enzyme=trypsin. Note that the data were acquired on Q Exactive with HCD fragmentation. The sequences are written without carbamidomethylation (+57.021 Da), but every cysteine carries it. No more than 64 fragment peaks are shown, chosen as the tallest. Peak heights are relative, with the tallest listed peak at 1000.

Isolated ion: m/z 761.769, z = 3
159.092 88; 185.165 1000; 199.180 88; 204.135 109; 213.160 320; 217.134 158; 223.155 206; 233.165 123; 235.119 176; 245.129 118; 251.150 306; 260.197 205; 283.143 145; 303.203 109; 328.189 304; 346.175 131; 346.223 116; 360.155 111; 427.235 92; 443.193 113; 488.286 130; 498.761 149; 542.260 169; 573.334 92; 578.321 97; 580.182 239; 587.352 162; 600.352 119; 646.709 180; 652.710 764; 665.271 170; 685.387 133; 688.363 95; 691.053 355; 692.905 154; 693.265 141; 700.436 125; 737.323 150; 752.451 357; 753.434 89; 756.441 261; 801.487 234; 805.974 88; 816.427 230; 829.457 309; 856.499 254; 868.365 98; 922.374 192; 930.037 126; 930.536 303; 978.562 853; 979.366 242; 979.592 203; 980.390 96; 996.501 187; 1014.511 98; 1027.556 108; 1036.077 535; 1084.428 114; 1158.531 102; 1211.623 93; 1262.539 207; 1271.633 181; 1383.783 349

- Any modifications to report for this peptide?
  No modification to report.

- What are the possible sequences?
  VIDPFTVKPIDKETIVNNIK
P(correct): 0.99

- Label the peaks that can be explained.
  185.165 = a2, 978.562 = y17²⁺, 652.710 = y17³⁺, 1036.077 = y18²⁺, 691.053 = y18³⁺, 1383.783 = y12, 213.160 = b2, 328.189 = b3, 930.536 = y8, 756.441 = y13²⁺, 856.499 = y15²⁺, 801.487 = y7, 260.197 = y2, 587.352 = y5, 217.134 = PF-CO internal, 346.175 = PFT internal, 488.286 = y4, 930.037 = y16²⁺, 700.436 = y6, 245.129 = PF internal, 360.155 = DPF internal, 1027.556 = y18-NH3²⁺, 578.321 = y10-H2O²⁺, 805.974 = y14²⁺